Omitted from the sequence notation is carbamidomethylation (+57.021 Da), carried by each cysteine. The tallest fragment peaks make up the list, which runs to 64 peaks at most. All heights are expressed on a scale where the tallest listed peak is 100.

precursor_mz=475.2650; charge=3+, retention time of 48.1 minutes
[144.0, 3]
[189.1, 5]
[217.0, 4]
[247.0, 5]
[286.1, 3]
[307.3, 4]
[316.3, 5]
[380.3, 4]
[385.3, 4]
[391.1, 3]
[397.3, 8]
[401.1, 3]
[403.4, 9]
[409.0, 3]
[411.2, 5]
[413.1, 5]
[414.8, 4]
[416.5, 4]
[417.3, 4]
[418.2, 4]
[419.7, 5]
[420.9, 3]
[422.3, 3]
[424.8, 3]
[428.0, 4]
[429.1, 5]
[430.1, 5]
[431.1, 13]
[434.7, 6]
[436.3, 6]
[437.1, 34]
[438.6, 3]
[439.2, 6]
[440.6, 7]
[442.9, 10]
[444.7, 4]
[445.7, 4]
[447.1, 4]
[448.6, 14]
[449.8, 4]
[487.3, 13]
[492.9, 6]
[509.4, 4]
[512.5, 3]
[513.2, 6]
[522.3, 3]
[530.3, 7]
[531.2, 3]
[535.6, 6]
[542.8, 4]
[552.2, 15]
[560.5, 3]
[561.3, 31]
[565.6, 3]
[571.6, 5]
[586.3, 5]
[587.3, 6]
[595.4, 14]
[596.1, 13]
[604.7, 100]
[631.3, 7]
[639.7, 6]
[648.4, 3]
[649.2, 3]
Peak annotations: 530.3 y5 | 631.3 y6 +T | 561.3 y10++ | 604.7 y11++ +S | 403.4 y11+++ | 552.2 b5 | 397.3 b7++ +LK | 595.4 y11-H2O++ | 437.1 y8++ or y12+++ | 487.3 y9++ or b9-H2O++ | 531.2 y5 iso1
Shortlist:
#1 DTSFTLKTPKGTK | very high
Monoisotopic mass: 1422.7718 Da
Mass error: +0.9 ppm
Intensity explained: 48%
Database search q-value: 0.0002
Protein's organism: Schizosaccharomyces pombe
Neutral mass: 1422.773 Da

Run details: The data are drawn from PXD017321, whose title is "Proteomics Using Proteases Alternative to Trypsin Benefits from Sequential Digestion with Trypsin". The sample comes from Schizosaccharomyces pombe OY26. The sample: strain: oy26; material: whole cell lysate; extract: in-gel digest with AspN. Protein cleavage by Asp-N. The peptide ions were fragmented by CID; the mass spectrometer was LTQ Orbitrap Elite. The fragment scans are low resolution (about ±0.5 m/z).